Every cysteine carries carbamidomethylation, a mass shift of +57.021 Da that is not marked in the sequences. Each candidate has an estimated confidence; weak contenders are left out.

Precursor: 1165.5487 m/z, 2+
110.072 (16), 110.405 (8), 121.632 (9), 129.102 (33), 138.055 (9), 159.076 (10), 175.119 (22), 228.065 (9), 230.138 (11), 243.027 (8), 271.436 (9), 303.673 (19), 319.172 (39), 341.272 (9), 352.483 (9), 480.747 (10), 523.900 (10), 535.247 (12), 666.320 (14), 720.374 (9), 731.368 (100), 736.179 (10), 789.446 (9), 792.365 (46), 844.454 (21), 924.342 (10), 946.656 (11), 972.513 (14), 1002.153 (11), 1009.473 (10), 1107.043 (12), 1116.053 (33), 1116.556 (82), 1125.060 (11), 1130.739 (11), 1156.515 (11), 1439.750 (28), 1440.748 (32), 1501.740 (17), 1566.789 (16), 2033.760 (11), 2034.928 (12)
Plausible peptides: unidentified
Precursor neutral mass: 2329.083 Da

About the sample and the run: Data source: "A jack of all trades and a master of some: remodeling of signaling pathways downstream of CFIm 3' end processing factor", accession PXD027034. The sample analysed here came from Homo sapiens. Sample details: material: cultured cells (cell line). The instrument used was Q Exactive HF.